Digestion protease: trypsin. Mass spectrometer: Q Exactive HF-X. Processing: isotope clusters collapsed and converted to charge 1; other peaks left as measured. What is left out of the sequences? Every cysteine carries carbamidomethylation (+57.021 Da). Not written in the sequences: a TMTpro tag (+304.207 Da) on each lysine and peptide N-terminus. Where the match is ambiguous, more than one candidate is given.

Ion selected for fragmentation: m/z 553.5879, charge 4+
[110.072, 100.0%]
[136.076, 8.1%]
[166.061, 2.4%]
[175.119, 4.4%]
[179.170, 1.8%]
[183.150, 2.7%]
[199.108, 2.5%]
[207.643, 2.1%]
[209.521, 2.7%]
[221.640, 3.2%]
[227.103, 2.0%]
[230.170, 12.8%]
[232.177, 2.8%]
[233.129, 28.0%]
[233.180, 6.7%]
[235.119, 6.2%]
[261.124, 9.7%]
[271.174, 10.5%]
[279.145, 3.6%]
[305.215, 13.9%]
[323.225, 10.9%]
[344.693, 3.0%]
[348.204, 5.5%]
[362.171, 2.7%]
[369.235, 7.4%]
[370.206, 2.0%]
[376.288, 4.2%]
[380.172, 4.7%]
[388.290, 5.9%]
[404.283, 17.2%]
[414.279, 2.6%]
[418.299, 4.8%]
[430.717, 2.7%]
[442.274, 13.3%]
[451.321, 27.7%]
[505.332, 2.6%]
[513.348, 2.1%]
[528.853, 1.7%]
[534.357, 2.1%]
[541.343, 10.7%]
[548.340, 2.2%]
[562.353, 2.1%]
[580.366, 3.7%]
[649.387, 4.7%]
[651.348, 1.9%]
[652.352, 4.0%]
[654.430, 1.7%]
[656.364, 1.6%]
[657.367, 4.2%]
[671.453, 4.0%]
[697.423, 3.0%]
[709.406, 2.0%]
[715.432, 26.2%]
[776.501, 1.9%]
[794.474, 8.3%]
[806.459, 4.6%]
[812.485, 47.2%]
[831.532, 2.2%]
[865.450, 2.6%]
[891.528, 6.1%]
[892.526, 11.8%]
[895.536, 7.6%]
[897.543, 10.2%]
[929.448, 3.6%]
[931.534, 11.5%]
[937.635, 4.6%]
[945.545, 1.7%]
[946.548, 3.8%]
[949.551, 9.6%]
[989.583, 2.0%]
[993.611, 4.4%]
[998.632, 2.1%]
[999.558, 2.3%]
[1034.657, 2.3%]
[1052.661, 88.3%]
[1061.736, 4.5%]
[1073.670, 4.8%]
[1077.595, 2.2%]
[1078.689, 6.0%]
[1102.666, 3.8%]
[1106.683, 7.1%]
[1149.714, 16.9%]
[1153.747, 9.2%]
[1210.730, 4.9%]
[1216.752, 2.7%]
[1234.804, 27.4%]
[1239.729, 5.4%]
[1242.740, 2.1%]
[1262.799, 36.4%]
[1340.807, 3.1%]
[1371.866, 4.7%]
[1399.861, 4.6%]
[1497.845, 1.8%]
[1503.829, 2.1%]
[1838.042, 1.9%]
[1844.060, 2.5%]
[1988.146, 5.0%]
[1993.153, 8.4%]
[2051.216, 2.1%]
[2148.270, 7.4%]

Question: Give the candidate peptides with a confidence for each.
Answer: VTKDPIHPYTK
Confidence: confident, 99%

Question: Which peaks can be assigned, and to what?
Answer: [(110.072, "imm. H"), (136.076, "imm. Y"), (233.129, "internal-PY-CO"), (235.119, "internal-HP"), (261.124, "internal-PY"), (305.215, "tag ion"), (348.204, "internal-PIH"), (362.171, "internal-PYT"), (376.288, "a1"), (404.283, "b1"), (451.321, "y1"), (505.332, "b2"), (534.357, "y2-H2O"), (548.340, "internal-KD"), (649.387, "internal-TKD"), (697.423, "y3-H2O"), (715.432, "y3"), (794.474, "y4-H2O"), (812.485, "y4"), (895.536, "y10-H2O++"), (931.534, "y5-H2O"), (937.635, "b3"), (949.551, "y5"), (1034.657, "b4-H2O"), (1052.661, "b4"), (1149.714, "b5"), (1234.804, "a6"), (1262.799, "b6"), (1371.866, "a7"), (1399.861, "b7")]

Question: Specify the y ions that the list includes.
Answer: y1, y3, y4 and y5.

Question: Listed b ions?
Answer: b1, b2, b3, b4, b5, b6 and b7.